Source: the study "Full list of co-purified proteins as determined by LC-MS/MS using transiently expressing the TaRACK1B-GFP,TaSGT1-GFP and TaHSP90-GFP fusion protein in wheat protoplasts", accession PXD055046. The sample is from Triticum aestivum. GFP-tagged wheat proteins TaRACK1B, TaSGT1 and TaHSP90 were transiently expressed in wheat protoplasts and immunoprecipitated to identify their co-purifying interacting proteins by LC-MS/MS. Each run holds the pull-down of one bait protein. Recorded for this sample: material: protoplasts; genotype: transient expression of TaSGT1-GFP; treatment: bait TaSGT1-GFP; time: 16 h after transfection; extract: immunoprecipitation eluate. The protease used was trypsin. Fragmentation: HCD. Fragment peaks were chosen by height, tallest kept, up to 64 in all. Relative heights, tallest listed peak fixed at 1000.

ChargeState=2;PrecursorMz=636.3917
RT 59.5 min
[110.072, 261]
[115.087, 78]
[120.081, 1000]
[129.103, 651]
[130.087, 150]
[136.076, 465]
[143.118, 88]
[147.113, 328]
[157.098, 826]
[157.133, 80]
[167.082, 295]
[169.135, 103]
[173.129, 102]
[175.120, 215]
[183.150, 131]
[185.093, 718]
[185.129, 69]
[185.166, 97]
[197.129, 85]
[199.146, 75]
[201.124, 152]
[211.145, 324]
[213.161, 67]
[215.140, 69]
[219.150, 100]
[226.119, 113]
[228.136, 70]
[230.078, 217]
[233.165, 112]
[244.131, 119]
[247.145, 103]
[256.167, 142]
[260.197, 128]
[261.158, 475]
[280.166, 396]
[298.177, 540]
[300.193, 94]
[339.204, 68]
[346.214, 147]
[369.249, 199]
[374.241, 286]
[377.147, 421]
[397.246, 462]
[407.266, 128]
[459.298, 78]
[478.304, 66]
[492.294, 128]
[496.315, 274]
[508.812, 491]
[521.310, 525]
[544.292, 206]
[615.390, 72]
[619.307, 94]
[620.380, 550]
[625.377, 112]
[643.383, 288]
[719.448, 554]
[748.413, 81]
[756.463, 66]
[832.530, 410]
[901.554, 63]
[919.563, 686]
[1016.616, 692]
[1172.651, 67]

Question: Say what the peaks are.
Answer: 147.113 [y1 +K], 261.158 [y2 +N], 374.241 [y3 +L], 521.310 [y4 +F], 620.380 [y5 +V], 719.448 [y6 +V], 832.530 [y7 +I], 919.563 [y8 +S], 1016.616 [y9 +P], 508.812 [y9^2+], 157.098 [b2 +VG], 256.167 [b3 +V], 130.087 [y1-NH3], 244.131 [y2-NH3], 901.554 [y8-H2O], 129.103 [a2], 167.082 [internal-PS-H2O], 169.135 [internal-VP-CO], 173.129 [internal-SI-CO], 185.093 [internal-PS], 185.166 [internal-IV-CO], 197.129 [internal-VP], 199.146 [internal-VV], 201.124 [internal-SI], 213.161 [internal-IV], 219.150 [internal-VF-CO], 228.136 [internal-LN], 247.145 [internal-VF], 280.166 [internal-PSI-H2O], 298.177 [internal-PSI], 300.193 [internal-SIV], 346.214 [internal-VVF], 397.246 [internal-VPSI], 459.298 [internal-IVVF], 496.315 [internal-PSIVV], 643.383 [internal-PSIVVF], 120.081 [Imm-F]

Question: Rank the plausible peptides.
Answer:
- VGVPSIVVFLNK	very high